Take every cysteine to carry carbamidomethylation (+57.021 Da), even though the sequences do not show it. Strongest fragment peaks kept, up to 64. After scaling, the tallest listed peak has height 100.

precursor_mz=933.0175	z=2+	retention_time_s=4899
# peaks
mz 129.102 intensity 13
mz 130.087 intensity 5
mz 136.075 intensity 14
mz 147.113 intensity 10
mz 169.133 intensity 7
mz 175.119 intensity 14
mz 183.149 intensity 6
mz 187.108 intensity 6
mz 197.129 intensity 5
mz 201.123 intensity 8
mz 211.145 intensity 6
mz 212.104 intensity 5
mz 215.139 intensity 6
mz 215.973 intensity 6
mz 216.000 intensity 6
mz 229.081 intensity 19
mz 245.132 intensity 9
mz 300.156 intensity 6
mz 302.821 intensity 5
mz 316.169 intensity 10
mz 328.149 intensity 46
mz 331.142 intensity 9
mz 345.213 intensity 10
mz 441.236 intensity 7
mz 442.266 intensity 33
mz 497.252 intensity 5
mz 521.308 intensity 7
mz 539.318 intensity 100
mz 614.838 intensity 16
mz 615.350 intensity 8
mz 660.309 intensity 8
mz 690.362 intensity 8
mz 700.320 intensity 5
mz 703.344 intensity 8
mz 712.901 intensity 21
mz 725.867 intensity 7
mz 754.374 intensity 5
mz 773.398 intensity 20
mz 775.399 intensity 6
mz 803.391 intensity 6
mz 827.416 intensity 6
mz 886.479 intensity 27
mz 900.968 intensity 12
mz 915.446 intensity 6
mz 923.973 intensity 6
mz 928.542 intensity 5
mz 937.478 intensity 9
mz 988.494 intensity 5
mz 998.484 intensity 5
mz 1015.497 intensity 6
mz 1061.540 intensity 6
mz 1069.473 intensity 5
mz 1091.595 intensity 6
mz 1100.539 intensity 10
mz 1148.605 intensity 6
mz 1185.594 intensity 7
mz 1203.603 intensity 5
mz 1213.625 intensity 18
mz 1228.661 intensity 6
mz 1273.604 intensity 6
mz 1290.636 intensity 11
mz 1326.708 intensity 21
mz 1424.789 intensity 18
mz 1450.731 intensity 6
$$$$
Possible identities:
1. [Acetyl]-ADVIPVHYYLIPPPTK (confidence 0.80)
Neutral mass: 1864.020 Da
Ions assigned: y1-H2O+ (129.102), y1-NH3+ (130.087), imm. Y (136.075), y1+ (147.113), int. PV-CO (169.133), int. IP-CO (183.149), int. PV (197.129), int. IP (211.145), b2+ (229.081), a3+ (300.156), b3+ (328.149), y3+ (345.213), b4+ (441.236), y4+ (442.266), int. PVHY (497.252), y5-H2O+ (521.308), y5+ (539.318), y10++ (614.838), int. PVHYY (660.309), y12++ (712.901), int. PVHYYL (773.398), y8+ (928.542), b8+ (937.478), b9+ (1100.539), b10+ (1213.625), y10+ (1228.661), b11+ (1326.708), y12+ (1424.789)

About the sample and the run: The sample is from Mus musculus. Sample details: strain: C57BL/6; material: jejunum enterocytes. Cleaved with trypsin. Fragmentation used: HCD.